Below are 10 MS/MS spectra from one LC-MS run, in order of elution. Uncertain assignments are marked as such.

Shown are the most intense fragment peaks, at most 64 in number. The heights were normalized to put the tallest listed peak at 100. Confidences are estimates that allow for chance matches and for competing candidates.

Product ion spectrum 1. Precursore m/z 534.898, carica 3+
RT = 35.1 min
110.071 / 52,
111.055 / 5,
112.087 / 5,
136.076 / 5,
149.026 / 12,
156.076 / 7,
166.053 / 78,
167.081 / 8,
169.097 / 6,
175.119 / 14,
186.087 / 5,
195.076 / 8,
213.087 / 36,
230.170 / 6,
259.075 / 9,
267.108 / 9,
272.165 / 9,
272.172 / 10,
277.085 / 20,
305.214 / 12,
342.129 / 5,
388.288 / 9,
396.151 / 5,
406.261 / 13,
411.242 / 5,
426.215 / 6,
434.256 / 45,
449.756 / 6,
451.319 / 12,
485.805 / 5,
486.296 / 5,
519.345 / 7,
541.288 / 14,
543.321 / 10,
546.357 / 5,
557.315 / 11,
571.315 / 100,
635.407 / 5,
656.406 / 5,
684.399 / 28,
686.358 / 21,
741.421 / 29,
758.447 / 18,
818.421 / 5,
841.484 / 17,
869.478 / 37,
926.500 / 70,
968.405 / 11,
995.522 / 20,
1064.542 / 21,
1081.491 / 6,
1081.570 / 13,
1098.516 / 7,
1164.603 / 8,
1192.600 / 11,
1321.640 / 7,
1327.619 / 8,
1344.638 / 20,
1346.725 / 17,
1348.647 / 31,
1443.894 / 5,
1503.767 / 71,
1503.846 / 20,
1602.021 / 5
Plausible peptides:
* (tmtpro)-EHLGQGSS(ph)QEM(ox) (low, 60%)
* (tmtpro)-EHLGQGS(ph)SQEM(ox) (low, 40%)
Labelled peaks (first sequence):
mz,ion
571.315,b2
166.053,y1
926.500,b6
110.071,imm H
434.256,b1
869.478,b5
741.421,b4
684.399,b3
995.522,b7-H2O
277.085,y2-H2O
841.484,a5
406.261,a1
305.214,whole tag
543.321,a2
656.406,a3
186.087,GQ internal

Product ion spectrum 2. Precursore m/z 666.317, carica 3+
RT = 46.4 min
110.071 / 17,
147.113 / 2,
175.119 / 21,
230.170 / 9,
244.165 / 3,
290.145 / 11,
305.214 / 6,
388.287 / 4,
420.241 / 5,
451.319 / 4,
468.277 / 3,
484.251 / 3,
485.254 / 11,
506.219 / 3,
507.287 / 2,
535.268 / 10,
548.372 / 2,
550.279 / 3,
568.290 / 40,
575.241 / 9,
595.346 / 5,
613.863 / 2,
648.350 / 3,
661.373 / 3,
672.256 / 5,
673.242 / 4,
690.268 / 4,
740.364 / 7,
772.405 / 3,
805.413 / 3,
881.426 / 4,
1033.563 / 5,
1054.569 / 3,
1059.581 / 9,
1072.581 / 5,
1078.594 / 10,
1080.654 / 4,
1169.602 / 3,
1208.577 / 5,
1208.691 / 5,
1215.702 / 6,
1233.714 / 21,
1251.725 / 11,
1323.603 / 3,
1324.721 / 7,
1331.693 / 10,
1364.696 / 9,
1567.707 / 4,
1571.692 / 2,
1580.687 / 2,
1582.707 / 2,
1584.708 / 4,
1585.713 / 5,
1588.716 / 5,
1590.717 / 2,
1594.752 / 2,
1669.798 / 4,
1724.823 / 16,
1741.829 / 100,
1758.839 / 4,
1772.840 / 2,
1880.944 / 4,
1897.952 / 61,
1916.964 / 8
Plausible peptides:
* (tmtpro)-DDLK(tmtpro)EDS(ph)SEDR (fairly high, 95%)
Labelled peaks:
mz,ion
175.119,y1
290.145,y2
535.268,b2
575.241,y5-H3PO4
1364.696,y9-H3PO4
740.364,y10-H3PO4^2
1324.721,b6
305.214,whole tag
420.241,b1
1080.654,b4
690.268,y6-H3PO4
805.413,b9-H3PO4^2
506.219,y4
648.350,b3

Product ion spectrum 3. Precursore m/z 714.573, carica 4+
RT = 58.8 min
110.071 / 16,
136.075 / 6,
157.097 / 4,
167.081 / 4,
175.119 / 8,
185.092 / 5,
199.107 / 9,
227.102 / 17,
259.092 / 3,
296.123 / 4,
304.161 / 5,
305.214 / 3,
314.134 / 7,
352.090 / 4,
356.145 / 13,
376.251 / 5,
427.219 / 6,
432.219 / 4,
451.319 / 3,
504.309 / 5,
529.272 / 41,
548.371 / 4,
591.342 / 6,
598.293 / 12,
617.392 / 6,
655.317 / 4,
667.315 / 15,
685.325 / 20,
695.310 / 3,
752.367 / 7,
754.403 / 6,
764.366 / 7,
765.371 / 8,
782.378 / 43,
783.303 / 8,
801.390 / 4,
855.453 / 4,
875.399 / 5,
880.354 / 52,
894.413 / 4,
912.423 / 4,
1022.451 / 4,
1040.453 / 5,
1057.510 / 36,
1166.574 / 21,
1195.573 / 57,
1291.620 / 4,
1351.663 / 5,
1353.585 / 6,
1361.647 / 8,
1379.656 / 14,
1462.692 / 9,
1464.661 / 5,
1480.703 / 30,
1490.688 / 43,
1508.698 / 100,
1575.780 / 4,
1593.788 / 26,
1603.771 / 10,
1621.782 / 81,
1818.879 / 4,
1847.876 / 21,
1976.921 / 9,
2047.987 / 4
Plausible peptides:
* (tmtpro)-AQSYTSDHPSELPEEPSS(ph)PQER (high, 98%)
Labelled peaks:
mz,ion
880.354,y7
782.378,y7-H3PO4
529.272,y4
1057.510,b7
685.325,y6-H3PO4
110.071,imm H
356.145,PEE internal
598.293,y5-H3PO4
175.119,y1
783.303,y6
314.134,PSE internal
427.219,PSEL internal
591.342,b3
754.403,b4
136.075,imm Y
504.309,b2
376.251,b1
1040.453,y9-H3PO4
304.161,y2
296.123,PSE-H2O internal
855.453,b5
1291.620,b9
352.090,PSS(ph) internal
432.219,y3
305.214,whole tag

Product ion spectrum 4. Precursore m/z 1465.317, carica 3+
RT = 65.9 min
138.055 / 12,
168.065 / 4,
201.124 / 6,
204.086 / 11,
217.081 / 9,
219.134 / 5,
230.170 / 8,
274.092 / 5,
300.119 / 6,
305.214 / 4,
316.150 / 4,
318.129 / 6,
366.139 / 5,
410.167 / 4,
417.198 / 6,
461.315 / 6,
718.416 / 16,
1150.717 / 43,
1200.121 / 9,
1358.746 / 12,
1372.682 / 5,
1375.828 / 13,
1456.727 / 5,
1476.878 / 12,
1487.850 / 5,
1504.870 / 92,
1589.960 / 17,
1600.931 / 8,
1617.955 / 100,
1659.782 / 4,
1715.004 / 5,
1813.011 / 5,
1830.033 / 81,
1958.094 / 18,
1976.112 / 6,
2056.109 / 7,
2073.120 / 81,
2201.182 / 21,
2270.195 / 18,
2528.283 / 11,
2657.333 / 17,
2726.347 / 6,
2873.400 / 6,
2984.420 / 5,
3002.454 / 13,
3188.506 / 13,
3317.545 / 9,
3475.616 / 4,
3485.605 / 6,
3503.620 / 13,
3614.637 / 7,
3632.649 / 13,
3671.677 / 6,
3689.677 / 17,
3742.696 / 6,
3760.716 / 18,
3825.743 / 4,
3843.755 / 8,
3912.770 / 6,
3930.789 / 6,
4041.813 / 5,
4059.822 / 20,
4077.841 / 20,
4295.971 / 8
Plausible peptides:
* (tmtpro)-RQEK(tmtpro)PQELPDQDQS(ph)EEESEEGEEGEEGATSEVT (high, 99%)
Labelled peaks:
mz,ion
1617.955,b8
1504.870,b7
1830.033,b10
2073.120,b12
1150.717,b4
2201.182,b13
4077.841,b31-H3PO4
2270.195,b14-H3PO4
1958.094,b11
3760.716,b28-H3PO4
1589.960,a8
3689.677,b27-H3PO4
2657.333,b17-H3PO4
718.416,b3
3188.506,b22-H3PO4
3632.649,b26-H3PO4
3002.454,b20-H3PO4
3503.620,b25-H3PO4
1375.828,b6
1476.878,a7
2528.283,b16-H3PO4
3317.545,b23-H3PO4
217.081,ES internal
1200.121,b15-H3PO4^2
1600.931,b8-NH3
2056.109,b12-NH3
300.119,TSE-H2O internal
461.315,b1
2873.400,b19-H3PO4
318.129,TSE internal
417.198,y4-H2O
201.124,y2-H2O
1715.004,b9
1372.682,b18-H3PO4^2
1813.011,b10-NH3
219.134,y2
1487.850,b7-NH3
305.214,whole tag
316.150,SEV internal

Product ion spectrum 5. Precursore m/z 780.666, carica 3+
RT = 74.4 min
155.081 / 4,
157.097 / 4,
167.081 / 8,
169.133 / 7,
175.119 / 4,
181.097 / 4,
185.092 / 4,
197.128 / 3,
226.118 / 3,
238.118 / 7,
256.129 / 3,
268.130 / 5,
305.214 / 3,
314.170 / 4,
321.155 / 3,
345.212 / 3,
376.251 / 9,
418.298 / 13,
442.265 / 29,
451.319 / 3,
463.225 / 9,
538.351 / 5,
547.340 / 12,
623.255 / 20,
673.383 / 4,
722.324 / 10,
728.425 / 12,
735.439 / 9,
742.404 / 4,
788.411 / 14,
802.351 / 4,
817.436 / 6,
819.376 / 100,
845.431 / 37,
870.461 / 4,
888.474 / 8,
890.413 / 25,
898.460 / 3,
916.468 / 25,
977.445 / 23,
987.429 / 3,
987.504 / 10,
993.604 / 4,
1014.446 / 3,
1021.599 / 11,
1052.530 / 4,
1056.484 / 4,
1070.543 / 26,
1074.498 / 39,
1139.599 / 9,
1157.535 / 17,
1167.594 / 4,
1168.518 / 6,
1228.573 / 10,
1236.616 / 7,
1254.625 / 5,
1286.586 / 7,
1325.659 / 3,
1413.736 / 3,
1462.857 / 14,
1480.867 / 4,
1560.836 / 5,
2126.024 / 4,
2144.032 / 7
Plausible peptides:
* (tmtpro)-IEGS(ph)N(deam)GAAT(ph)PSAPVC(cam)GSGSR (fairly high, 90%)
Labelled peaks:
mz,ion
819.376,y8
1074.498,y11
845.431,b6-H3PO4
890.413,y9
916.468,b7-H3PO4
977.445,y10
623.255,y6
1157.535,y12-H3PO4
788.411,b5-H3PO4
418.298,b1
547.340,b2
1228.573,y13-H3PO4
987.504,b8-H3PO4
722.324,y7
463.225,y5
167.081,PS-H2O internal
169.133,PV-CO internal
238.118,PSA-H2O internal
1168.518,b9-H3PO4
673.383,b4-H3PO4
175.119,y1
802.351,y8-NH3
1056.484,y11-H2O
185.092,PS internal
157.097,PS-CO internal
305.214,whole tag
197.128,PV internal
1014.446,b7
256.129,PSA internal

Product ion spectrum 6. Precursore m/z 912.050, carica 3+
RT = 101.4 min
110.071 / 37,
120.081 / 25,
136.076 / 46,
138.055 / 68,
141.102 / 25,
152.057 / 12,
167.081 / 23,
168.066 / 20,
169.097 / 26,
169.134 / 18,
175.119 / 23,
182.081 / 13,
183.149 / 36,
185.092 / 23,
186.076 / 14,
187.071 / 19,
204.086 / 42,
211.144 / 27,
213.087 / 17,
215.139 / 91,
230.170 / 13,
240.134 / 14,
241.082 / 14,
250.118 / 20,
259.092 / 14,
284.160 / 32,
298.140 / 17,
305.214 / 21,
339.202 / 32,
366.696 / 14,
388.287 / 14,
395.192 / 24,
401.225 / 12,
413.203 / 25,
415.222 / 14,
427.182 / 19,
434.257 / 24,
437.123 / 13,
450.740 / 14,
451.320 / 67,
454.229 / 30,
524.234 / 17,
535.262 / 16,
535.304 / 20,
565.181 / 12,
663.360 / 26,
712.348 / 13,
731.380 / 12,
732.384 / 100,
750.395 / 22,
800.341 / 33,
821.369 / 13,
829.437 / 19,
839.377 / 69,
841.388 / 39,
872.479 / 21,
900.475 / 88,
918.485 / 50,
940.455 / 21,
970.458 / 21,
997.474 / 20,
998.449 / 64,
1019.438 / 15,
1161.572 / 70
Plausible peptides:
* (tmtpro)-ETQS(ph)PAPLQN(deam)SSGDPAEEES(ph)PV (medium, 70%)
* (tmtpro)-ETQS(ph)PAPLQ(deam)NSSGDPAEEES(ph)PV (very low, 15%)
* (tmtpro)-ETQS(ph)PAPLQNSSGDPAEEES(ph)PV via the M+1 peak (very low, 5%)
Labelled peaks (first sequence):
mz,ion
732.384,b4-H3PO4
215.139,y2
900.475,b6-H3PO4
839.377,y8-H3PO4
998.449,b6
339.202,PLQ internal
284.160,y3-H3PO4
454.229,PLQN(deam) internal
663.360,b3
413.203,y4-H3PO4
434.257,b1
970.458,a6
305.214,whole tag
535.304,b2
427.182,PAEE internal
829.437,b5-H3PO4
298.140,PAE internal

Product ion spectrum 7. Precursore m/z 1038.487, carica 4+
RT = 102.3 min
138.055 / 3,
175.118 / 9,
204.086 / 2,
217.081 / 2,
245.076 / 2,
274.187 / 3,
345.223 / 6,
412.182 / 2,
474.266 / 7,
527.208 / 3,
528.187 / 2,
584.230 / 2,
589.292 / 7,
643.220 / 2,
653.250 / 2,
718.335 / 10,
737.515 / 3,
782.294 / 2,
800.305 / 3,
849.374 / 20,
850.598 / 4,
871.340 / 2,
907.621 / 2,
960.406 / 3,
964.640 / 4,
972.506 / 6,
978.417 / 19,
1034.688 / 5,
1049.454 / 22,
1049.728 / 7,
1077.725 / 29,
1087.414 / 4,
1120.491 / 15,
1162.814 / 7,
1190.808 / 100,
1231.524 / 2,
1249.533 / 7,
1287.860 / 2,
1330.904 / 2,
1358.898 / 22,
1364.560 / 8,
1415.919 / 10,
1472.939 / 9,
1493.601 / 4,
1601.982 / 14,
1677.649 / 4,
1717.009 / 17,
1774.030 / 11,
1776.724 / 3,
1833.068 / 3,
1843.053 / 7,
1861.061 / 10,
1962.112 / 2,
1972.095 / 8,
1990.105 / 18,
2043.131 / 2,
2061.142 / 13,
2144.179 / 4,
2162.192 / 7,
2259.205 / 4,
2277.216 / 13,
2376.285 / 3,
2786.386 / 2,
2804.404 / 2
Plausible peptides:
* (tmtpro)-K(tmtpro)LGGLLPAGGEN(deam)GS(ph)EATDVSDEDEAAEMEDEAVR (fairly high, 90%)
Labelled peaks:
mz,ion
1190.808,b6
1077.725,b5
1049.454,y9
1358.898,b8
849.374,y7
978.417,y8
1717.009,b12
1120.491,y10
1601.982,b11
1774.030,b13
1415.919,b9
718.335,y6
1472.939,b10
175.118,y1
1364.560,y12
1972.095,b15-H3PO4
589.292,y5
1843.053,b14-H3PO4
1162.814,a6
474.266,y4
1249.533,y11
1049.728,a5
345.223,y3
1677.649,y15-H2O
2259.205,b18-H3PO4
964.640,b4
2144.179,b17-H3PO4
850.598,b2
1493.601,y13
527.208,PAGGEN(deam) internal
960.406,y8-H2O
737.515,b1
1776.724,y16-H2O
274.187,y2
1287.860,b7
412.182,PAGGE internal
245.076,EN(deam) internal
2043.131,b16-H3PO4
1231.524,y11-H2O
217.081,TD internal
2804.404,b23-H3PO4
907.621,b3
1330.904,a8

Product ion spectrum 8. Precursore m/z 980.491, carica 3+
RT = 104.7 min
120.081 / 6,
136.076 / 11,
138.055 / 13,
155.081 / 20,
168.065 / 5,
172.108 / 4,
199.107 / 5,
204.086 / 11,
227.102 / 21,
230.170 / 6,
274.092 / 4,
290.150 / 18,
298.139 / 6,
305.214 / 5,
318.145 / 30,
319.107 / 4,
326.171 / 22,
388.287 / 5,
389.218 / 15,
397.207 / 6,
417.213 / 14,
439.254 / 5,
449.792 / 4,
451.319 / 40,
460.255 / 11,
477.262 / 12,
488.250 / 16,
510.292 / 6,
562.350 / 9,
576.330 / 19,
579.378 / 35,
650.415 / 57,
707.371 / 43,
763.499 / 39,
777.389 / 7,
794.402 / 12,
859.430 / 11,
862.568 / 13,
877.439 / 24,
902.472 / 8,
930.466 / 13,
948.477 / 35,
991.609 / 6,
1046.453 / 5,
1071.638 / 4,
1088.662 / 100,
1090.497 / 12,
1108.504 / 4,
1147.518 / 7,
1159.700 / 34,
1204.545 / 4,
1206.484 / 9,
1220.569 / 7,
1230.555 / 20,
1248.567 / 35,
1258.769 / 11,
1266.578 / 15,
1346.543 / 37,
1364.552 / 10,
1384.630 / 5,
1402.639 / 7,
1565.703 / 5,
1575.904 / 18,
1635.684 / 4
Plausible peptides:
* (tmtpro)-GDVMST(ph)AC(cam)GTPGYVAPEVLAQK(tmtpro) (fairly high, 95%)
Labelled peaks:
mz,ion
1088.662,y7
650.415,y3
707.371,b4
451.319,y1
763.499,y4
1346.543,b10-H2O
579.378,y2
948.477,b7-H3PO4
1159.700,y8
318.145,PGY internal
877.439,b6-H3PO4
326.171,PEV internal
227.102,PE internal
155.081,PG internal
576.330,b3
1575.904,y12
488.250,PGYVA internal
1266.578,b10-H3PO4
417.213,PGYV internal
862.568,y5
794.402,b5
477.262,b2
1258.769,y9
136.076,imm Y
1364.552,b10
1206.484,b8
562.350,y2-NH3
397.207,VAPE internal
991.609,y6
510.292,PEVLA internal
298.139,APE internal
305.214,whole tag
1046.453,b7
199.107,TP internal
439.254,PEVL internal
1071.638,y7-NH3
1108.504,b8-H3PO4
319.107,C(cam)GT internal

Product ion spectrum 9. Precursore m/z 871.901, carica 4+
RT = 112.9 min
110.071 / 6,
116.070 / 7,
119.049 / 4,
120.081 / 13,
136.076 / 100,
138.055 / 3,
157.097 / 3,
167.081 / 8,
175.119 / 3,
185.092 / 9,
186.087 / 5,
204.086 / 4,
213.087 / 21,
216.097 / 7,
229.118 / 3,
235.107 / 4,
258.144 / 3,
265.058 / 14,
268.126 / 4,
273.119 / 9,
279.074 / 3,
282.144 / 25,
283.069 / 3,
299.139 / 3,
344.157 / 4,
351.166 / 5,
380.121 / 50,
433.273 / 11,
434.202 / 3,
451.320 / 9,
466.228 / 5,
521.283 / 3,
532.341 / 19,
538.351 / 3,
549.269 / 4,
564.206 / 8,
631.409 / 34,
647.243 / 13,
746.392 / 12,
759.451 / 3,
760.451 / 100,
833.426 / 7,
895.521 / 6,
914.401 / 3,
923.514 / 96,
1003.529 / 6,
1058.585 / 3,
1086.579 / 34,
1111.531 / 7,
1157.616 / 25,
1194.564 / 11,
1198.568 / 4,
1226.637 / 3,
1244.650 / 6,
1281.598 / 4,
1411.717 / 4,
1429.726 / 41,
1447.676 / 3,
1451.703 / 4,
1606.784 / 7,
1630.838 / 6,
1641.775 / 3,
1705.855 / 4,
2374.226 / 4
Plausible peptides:
* (tmtpro)-QVVEYYASQGIS(ph)PGAPRPSTPAVT(ph)PSPS(ph)P (low, 60%)
* (tmtpro)-QVVEYYASQGISPGAPRPST(ph)PAVT(ph)PSPS(ph)P (very low, 10%)
* (tmtpro)-QVVEYYASQGIS(ph)PGAPRPST(ph)PAVTPSPS(ph)P (very low, 10%)
* (tmtpro)-QVVEYYASQGISPGAPRPS(ph)TPAVT(ph)PSPS(ph)P (very low, 5%)
Labelled peaks (first sequence):
mz,ion
136.076,imm Y
760.451,b4
923.514,b5
380.121,y3
1429.726,b10
1086.579,b6
631.409,b3
1157.616,b7
282.144,y3-H3PO4
532.341,b2
265.058,y2-H2O
647.243,y6-H3PO4
433.273,b1
185.092,y2-H3PO4
273.119,SQG internal
564.206,y5
216.097,SQ internal
116.070,y1
895.521,a5
1244.650,b8
186.087,QG internal
466.228,y5-H3PO4
1411.717,b10-H2O
344.157,ASQG internal
235.107,YA internal
279.074,T(ph)P internal
283.069,y2
914.401,y9-H3PO4
1058.585,a6
229.118,VE internal
1226.637,b8-H2O

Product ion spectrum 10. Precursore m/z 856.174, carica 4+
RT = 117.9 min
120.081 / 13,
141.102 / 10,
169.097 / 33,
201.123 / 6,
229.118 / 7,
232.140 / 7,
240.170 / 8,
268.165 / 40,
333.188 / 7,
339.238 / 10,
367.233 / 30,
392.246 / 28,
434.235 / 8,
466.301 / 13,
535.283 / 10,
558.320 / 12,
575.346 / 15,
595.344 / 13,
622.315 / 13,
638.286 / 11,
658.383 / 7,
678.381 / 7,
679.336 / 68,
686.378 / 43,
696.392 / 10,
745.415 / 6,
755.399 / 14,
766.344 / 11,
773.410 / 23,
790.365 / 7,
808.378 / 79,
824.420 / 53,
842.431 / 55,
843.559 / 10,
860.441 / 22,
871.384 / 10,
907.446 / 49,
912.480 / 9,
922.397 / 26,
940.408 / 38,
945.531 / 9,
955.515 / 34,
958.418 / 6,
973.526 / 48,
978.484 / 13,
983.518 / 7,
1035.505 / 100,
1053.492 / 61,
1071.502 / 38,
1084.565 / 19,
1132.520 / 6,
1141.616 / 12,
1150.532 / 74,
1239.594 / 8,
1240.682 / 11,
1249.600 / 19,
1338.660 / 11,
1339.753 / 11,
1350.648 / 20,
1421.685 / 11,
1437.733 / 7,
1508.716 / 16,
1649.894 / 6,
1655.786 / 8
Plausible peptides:
* (tmtpro)-SPS(ph)QSSLPAVVVETFSATVN(deam)GAVEGSTTTGR (fairly high, 90%)
Labelled peaks:
mz,ion
1035.505,y11
808.378,y8
1150.532,y12
679.336,y7
1053.492,b7-H2O
907.446,y9
973.526,b7-H3PO4
686.378,b4-H3PO4
268.165,PAV internal
1071.502,b7
940.408,b6-H2O
169.097,PA internal
367.233,PAVV internal
392.246,b1
773.410,b5-H3PO4
860.441,b6-H3PO4
1350.648,y14
1249.600,y13
1508.716,y16
978.484,y10
466.301,PAVVV internal
595.344,PAVVVE internal
622.315,y6
120.081,imm F
558.320,b3-H3PO4
1141.616,b9-H3PO4
1240.682,b10-H3PO4
1421.685,y15
766.344,b4-H2O
1339.753,b11-H3PO4
1338.660,b10
638.286,b3-H2O
535.283,y5
871.384,b5
141.102,PA-CO internal
434.235,y4
1655.786,y17
1239.594,b9
790.365,y8-H2O
232.140,y2
1437.733,b11
333.188,y3
229.118,VE internal
201.123,SL internal
958.418,b6
1132.520,y12-H2O

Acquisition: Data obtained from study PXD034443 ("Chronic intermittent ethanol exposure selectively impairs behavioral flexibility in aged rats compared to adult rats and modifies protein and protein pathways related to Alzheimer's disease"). Species of origin: Rattus norvegicus. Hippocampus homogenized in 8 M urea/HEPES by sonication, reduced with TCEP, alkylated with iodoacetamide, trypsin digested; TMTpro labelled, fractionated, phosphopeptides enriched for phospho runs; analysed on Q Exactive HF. Experimental condition: material: hippocampus; time: young adult (8 weeks old at start); extract: phosphopeptide enrichment; tmt mix: ethanol gavage and water gavage rats; fraction: 3. The protein sample was treated with trypsin for digestion. Source instrument: Q Exactive HF.